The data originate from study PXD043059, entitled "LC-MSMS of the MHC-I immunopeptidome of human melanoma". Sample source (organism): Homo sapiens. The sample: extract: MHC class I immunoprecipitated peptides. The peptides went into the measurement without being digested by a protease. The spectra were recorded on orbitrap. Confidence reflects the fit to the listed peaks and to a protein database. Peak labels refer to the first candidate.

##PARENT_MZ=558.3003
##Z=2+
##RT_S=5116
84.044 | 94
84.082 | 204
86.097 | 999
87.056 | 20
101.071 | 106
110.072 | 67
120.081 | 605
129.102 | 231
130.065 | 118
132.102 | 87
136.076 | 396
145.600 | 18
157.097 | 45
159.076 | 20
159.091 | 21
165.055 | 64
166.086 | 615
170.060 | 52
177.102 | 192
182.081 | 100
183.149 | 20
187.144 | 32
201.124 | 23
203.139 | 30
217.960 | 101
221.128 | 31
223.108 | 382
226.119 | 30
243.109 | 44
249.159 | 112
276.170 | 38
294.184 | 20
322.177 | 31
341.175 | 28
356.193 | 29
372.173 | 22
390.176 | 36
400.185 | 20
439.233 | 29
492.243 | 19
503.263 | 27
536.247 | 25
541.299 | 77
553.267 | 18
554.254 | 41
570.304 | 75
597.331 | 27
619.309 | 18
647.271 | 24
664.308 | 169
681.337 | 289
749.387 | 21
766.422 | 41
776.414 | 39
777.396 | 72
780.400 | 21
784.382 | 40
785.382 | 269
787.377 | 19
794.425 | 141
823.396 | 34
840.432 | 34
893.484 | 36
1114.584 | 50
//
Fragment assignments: [(166.086, "y1 +F"), (223.108, "y2 +G"), (322.177, "y3 +V"), (439.233, "b3 +KYF"), (681.337, "b5 +NQ"), (341.175, "b5++"), (794.425, "b6 +I"), (893.484, "b7 +V"), (536.247, "b4-NH3"), (664.308, "b5-NH3"), (776.414, "b6-H2O"), (777.396, "b6-NH3"), (766.422, "a6"), (129.102, "internal VG-CO"), (157.097, "internal VG"), (243.109, "internal NQ"), (356.193, "internal NQI"), (390.176, "internal FNQ"), (503.263, "internal FNQI"), (84.044, "Imm-Q-NH3"), (84.082, "Imm-K-NH3"), (86.097, "Imm-L/I"), (87.056, "Imm-N"), (101.071, "Imm-Q"), (120.081, "Imm-F"), (136.076, "Imm-Y")]
Leading candidate: KYFNQIVGF, secure, 98%
Modified residues: none
Elemental formula: C55H78N12O13
Theoretical neutral mass: 1114.5811 Da
Error: +4.4 ppm
Share of listed intensity explained: 70%
Bond coverage: 5 of 8
From protein: Exocyst complex component 6B (EXOC6B, Q9Y2D4)
Stretches of unproven order: K1-F3, N4-Q5